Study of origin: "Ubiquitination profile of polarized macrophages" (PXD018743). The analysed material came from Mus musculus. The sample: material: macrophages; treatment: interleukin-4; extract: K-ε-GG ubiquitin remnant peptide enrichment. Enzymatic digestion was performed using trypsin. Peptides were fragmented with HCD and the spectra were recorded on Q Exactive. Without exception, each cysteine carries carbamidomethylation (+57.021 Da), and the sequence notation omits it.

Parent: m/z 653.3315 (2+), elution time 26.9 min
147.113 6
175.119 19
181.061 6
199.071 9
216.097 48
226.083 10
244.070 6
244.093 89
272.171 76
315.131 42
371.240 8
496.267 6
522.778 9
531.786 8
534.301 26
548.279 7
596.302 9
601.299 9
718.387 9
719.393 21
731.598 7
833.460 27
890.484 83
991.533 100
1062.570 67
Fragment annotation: 175.119 y1, 272.171 y2, 371.240 y3, 534.301 y4, 833.460 y6, 890.484 y7, 991.533 y8, 496.267 y8++, 1062.570 y9, 531.786 y9++, 596.302 y10++, 244.093 b2, 315.131 b3, 522.778 y9-H2O++, 226.083 b2-H2O, 216.097 a2
Peptide: NEATGGK(gg)YVPR
Posterior probability: 99%
Calculated mass: 1304.6473 Da
Mass error: +0.9 ppm
Cleavages seen: 9 of 10
Termini: one end was not made by the enzyme